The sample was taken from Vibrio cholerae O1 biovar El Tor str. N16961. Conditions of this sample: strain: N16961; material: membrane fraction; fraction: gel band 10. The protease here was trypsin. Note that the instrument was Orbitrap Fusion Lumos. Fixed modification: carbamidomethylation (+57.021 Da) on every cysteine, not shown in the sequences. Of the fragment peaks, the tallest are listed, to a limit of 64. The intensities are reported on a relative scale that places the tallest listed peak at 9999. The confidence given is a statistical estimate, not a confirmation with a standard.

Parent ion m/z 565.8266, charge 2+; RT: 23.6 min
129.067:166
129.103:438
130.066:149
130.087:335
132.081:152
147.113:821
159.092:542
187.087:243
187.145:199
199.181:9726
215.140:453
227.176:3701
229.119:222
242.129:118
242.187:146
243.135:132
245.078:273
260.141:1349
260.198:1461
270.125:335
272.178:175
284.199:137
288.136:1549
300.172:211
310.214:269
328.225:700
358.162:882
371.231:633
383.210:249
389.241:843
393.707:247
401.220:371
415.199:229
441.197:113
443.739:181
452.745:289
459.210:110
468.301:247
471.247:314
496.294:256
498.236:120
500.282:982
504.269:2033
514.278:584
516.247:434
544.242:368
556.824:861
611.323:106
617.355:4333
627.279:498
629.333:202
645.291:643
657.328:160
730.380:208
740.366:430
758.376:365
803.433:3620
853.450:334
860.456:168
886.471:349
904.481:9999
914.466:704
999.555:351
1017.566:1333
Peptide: LLTWLDELK (99%)
Modified residues: none
Intensity explained: 90%
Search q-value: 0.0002
From protein: Aldehyde-alcohol dehydrogenase (VC_2033, Q9KQG5)
Protein's organism: Vibrio cholerae
Observed mass: 1129.639 Da
Explained peaks:
* 129.103 = y1-H2O
* 130.087 = y1-NH3
* 147.113 = y1
* 159.092 = imm. W
* 187.145 = int(LT-CO)
* 199.181 = a2
* 215.140 = int(LT)
* 227.176 = b2
* 229.119 = int(LD)
* 242.187 = y2-H2O
* 243.135 = int(EL)
* 245.078 = int(DE)
* 260.141 = int(TW-CO)
* 260.198 = y2
* 270.125 = int(TW-H2O)
* 288.136 = int(TW)
* 300.172 = y5-H2O++
* 310.214 = b3-H2O
* 328.225 = b3
* 358.162 = int(LDE)
* 371.231 = y3-H2O
* 383.210 = int(LTW-H2O)
* 389.241 = y3
* 393.707 = y6-NH3++
* 401.220 = int(LTW)
* 415.199 = int(WLD)
* 443.739 = y7-H2O++
* 452.745 = y7++
* 471.247 = int(LDEL)
* 496.294 = b4-H2O
* 500.282 = y8-H2O++
* 504.269 = y4
* 516.247 = int(TWLD)
* 544.242 = int(WLDE)
* 556.824 = prec-H2O++
* 617.355 = y5
* 803.433 = y6
* 853.450 = b7-H2O
* 886.471 = y7-H2O
* 904.481 = y7
* 999.555 = y8-H2O
* 1017.566 = y8